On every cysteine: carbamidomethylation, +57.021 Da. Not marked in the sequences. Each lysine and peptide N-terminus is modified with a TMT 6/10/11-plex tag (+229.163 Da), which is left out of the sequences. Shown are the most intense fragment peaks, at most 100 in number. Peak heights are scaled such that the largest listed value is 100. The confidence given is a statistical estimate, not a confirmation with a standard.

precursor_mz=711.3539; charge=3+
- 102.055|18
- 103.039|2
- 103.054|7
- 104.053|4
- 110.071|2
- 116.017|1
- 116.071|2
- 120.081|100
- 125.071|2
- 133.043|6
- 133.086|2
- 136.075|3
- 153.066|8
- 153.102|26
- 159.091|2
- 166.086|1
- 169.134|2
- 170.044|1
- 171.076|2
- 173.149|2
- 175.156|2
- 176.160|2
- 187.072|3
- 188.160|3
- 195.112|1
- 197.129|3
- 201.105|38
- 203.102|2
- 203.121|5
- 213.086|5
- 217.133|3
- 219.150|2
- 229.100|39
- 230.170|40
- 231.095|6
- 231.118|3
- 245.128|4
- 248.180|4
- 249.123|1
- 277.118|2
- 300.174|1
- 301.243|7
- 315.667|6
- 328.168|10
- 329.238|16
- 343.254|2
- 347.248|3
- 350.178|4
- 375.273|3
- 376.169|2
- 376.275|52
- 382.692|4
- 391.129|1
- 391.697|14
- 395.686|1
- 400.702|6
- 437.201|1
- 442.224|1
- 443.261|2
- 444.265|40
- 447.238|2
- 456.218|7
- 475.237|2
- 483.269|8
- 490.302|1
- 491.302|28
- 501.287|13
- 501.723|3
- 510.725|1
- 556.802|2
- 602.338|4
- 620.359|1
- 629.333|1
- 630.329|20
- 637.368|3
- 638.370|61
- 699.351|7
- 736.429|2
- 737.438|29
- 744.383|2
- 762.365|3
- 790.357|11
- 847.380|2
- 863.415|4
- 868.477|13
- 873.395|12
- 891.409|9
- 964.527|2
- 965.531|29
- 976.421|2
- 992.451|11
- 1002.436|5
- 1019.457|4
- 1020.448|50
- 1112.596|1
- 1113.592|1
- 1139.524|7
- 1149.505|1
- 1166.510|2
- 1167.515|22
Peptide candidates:
1. VN[+0.9840]GECTEFPMVFDK (confident, 99%)
Modifications: deamidation on N2; Calculated monoisotopic mass: 2131.0372 Da; Error: +1.3 ppm; Matched intensity: 79%; From protein: Major allergen Equ c 1 (Q95182); Protein's organism: Equus caballus; Precursor neutral mass: 2131.040 Da; Order taken from the database: none
Peak annotations:
y1: 376.275
y2: 491.302
y3: 638.370
y4: 737.438
y5: 868.477
y6: 965.531
y6++: 483.269
y7: 1112.596
y7++: 556.802
b1: 329.238
b2: 444.265
b3: 501.287
b4: 630.329
b5: 790.357
b6: 891.409
b7: 1020.448
b8: 1167.515
y3-H2O: 620.359
b6-H2O: 873.395
b7-H2O: 1002.436
b8-H2O: 1149.505
a1: 301.243
a4: 602.338
a5: 762.365
a6: 863.415
a7: 992.451
a8: 1139.524
internal-GE: 187.072
internal-PM-CO: 201.105
internal-FP-CO: 217.133
internal-PM: 229.100
internal-FP: 245.128
internal-EF-CO: 249.123
internal-EF: 277.118
internal-PMV: 328.168
internal-FPM: 376.169
internal-ECT: 391.129
internal-FPMV: 475.237
E immonium: 102.055
M immonium: 104.053
F immonium: 120.081
C(cam) immonium: 133.043
tag ion: 230.170
y7 iso1: 1113.592

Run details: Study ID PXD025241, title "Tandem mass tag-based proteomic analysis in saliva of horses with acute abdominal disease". Sample: Equus caballus. The sample: material: saliva; mixed conditions: acute abdominal disease and healthy horses with pooled internal standard. Digestion: trypsin. MS used: Q Exactive Plus.